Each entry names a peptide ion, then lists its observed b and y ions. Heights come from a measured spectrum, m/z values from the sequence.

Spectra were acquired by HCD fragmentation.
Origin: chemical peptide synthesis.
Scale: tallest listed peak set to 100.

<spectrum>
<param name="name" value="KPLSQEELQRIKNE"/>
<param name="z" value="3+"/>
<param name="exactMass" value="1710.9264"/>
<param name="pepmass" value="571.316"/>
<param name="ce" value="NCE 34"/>
<mz_values>148.060 226.155 262.103 277.668 330.195 339.239 342.190 390.198 394.225 406.711 426.271 450.767 503.282 515.288 527.282 554.330 579.809 605.333 643.839 659.383 661.875 683.372 687.355 725.922 743.897 782.944 787.442 792.423 812.415 900.526 925.499 1029.569 1053.557 1158.611 1209.659 1286.670 1322.743 1373.702</mz_values>
<intensity_values>31 25 42 1 2 19 3 27 3 3 4 11 8 5 3 11 6 26 9 20 41 16 53 39 31 9 28 100 18 20 4 14 1 12 1 3 3 6</intensity_values>
<ion>"y1" "b2" "y2" "b5^2+" "y5^2+" "b3" "b6^2+" "y3" "y6^2+" "b7^2+" "b4" "y7^2+" "y4" "y8^2+" "b9^2+" "b5" "y9^2+" "b10^2+" "y10^2+" "y5" "b11^2+" "b6" "y11^2+" "b12^2+" "y12^2+" "b13^2+" "y6" "y13^2+" "b7" "y7" "b8" "y8" "b9" "y9" "b10" "y10" "b11" "y11"</ion>
</spectrum>

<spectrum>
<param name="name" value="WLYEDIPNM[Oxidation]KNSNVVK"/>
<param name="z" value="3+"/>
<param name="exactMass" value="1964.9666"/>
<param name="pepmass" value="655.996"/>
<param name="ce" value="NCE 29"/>
<mz_values>147.113 173.128 246.181 300.171 345.250 459.293 468.253 525.274 573.800 592.277 630.342 660.367 687.856 752.377 788.462 833.909 890.451 935.498 1049.541 1146.594 1374.705</mz_values>
<intensity_values>26 3 18 38 3 4 2 10 100 3 41 12 23 30 6 100 28 6 8 51 3</intensity_values>
<ion>"y1" "y3^2+" "y2" "b2" "y3" "y4" "y8^2+" "y9^2+" "y10^2+" "b4" "y11^2+" "y6" "y12^2+" "y13^2+" "y7" "y14^2+" "y15^2+" "y8" "y9" "y10" "y12"</ion>
</spectrum>

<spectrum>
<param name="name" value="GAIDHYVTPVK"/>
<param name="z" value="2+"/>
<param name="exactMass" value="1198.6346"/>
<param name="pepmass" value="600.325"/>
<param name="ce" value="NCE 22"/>
<mz_values>129.066 147.113 242.150 246.181 343.234 357.177 422.240 444.282 477.738 479.753 494.236 527.272 536.295 543.350 571.814 657.299 706.413 756.367 843.472 857.415 954.468 958.499 1053.536</mz_values>
<intensity_values>4 71 16 6 100 23 53 68 28 56 37 9 87 33 16 38 57 66 41 77 6 50 71</intensity_values>
<ion>"b2" "y1" "b3" "y2" "y3" "b4" "y7^2+" "y4" "b9^2+" "y8^2+" "b5" "b10^2+" "y9^2+" "y5" "y10^2+" "b6" "y6" "b7" "y7" "b8" "b9" "y8" "b10"</ion>
</spectrum>

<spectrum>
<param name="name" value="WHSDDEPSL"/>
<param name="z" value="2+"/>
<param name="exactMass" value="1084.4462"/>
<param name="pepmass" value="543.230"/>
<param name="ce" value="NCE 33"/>
<mz_values>110.071 132.102 219.134 316.187 324.146 385.641 411.178 526.204 641.231 770.274 954.359</mz_values>
<intensity_values>10 38 15 37 54 4 7 7 25 100 9</intensity_values>
<ion>"imm(H)" "y1" "y2" "y3" "b2" "b6^2+" "b3" "b4" "b5" "b6" "b8"</ion>
</spectrum>

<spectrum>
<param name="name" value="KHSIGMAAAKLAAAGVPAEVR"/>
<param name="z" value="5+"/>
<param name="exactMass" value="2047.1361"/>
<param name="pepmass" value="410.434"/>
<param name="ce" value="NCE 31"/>
<mz_values>175.119 177.100 266.161 274.187 286.164 327.673 353.193 363.192 393.894 398.710 403.230 417.573 418.251 434.229 460.259 466.277 470.764 474.267 498.276 523.299 549.312 554.818 571.320 590.337 625.856 626.872 661.374 689.885 725.376 796.413 867.451 995.545</mz_values>
<intensity_values>28 1 8 44 100 3 2 6 2 6 39 2 1 3 2 5 1 80 3 4 1 3 81 7 11 4 2 14 7 8 11 1</intensity_values>
<ion>"y1" "b3^2+" "b2" "y2" "y5^2+" "b6^2+" "b3" "b7^2+" "b12^3+" "b8^2+" "y3" "b13^3+" "y13^3+" "b9^2+" "b15^3+" "b4" "y10^2+" "y4" "b10^2+" "b5" "b18^3+" "b11^2+" "y5" "b12^2+" "b13^2+" "y13^2+" "b14^2+" "b15^2+" "b7" "b8" "b9" "b10"</ion>
</spectrum>